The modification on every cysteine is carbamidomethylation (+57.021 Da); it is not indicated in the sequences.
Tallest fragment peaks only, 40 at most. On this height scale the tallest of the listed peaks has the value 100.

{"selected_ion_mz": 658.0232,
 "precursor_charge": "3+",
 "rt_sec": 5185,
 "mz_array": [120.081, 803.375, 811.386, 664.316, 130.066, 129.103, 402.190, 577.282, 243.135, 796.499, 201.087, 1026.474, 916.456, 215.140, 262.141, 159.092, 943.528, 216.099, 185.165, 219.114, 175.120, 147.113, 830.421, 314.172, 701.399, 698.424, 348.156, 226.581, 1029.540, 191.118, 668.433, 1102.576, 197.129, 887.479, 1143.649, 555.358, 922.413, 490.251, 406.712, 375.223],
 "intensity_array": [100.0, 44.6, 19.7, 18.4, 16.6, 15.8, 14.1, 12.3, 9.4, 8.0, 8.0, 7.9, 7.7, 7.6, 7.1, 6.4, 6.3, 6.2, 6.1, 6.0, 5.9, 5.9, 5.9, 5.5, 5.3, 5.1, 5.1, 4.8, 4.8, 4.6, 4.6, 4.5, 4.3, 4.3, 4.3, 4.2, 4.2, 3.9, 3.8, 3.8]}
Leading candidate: WAMLAVTGIIIPECLER, 90%
PTMs: only the fixed ones | Elemental formula: C89H146N22O24S2 | Calculated mass: 1971.0322 Da | Precursor mass error: +7.9 ppm | Intensity explained: 24% | Neutral mass: 1971.048 Da | Residues the ladder does not order: W1-G8, P12-E13, C14-E16
Fragment ions: immonium W at 159.092 | y_1 at 175.120 | y_6^2+ at 402.190 | y_4 at 577.282 | y_6 at 803.375 | b_8 at 830.421 | y_7 at 916.456 | y_8 at 1029.540

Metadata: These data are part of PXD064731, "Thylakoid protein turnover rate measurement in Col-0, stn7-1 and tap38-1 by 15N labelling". The sample is from Arabidopsis thaliana. Recorded for this sample: strain: Col-0; genotype: wild type; treatment: 15N metabolic labelling. The digesting enzyme was trypsin. Fragmentation was carried out by HCD, with Orbitrap Exploris 240 as the instrument.